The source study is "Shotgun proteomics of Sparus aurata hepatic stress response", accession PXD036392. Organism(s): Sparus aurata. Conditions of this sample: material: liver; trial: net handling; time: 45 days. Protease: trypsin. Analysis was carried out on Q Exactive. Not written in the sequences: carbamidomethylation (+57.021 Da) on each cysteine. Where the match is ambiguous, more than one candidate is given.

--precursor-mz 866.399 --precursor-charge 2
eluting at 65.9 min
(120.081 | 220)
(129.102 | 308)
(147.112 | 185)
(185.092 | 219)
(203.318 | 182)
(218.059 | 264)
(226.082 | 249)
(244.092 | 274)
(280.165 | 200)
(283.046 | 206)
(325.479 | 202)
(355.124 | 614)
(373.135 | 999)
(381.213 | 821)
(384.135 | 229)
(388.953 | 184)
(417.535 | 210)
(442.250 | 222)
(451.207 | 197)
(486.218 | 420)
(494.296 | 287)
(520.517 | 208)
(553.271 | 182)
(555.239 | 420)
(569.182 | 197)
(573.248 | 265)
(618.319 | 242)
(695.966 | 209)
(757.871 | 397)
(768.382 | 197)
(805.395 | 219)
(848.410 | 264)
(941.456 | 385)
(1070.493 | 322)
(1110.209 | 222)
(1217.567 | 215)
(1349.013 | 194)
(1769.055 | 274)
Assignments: 147.112 = y1 +K, 618.319 = y5, 941.456 = y7 +HW, 1070.493 = y8 +E, 1217.567 = y9 +F, 757.871 = y12 2+ +PSL, 218.059 = b2 +GC, 129.102 = y1-H2O, 384.135 = b4-H2O, 120.081 = imm. F
Likeliest peptide: GCPSLFEHWQSQQK
Confidence: probable
Mods: only the fixed ones; Formula: C76H110N22O23S; Share of listed intensity explained: 25%; Bonds covered: 6 of 13; Protein: Microsomal triglyceride transfer protein (MTTP, A0A671WSL7); Position in protein: 340-353; Residues the ladder does not order: G1-C2, P3-L5, H8-W9, Q10-Q13